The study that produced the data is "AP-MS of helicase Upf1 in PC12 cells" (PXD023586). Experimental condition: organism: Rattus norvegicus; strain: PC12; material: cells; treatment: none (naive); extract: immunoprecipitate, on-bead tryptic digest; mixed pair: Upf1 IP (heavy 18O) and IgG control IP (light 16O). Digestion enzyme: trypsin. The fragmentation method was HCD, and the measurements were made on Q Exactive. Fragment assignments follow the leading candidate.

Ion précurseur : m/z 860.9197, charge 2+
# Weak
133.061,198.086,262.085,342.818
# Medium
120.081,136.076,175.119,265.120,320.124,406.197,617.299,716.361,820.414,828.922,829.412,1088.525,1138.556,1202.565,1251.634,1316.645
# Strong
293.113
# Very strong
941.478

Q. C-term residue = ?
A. R, that is, arginine.

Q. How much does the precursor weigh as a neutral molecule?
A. First m/z − 1.00728, then × 2: 1719.825 Da.

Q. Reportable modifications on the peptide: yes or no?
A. Yes; oxidation on M6.

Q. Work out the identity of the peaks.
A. 175.119: y1 +R, 617.299: y5, 941.478: y8 +PNL, 1202.565: y10 +NM(ox), 293.113: b2 +YE, 406.197: b3 +I, 1138.556: y10-64, 1251.634: y11-64, 716.361: b6-64, 265.120: a2, 828.922: p-64^2, 262.085: NM(ox) internal, 136.076: imm. Y

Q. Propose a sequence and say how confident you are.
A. YEILNM(ox)PNLNEAQR
Confidence: near certain, 99%
Next best: none close

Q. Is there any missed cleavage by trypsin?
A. No, none.

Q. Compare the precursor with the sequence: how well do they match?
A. The computed m/z is 860.9198; the error is therefore -0.1 ppm.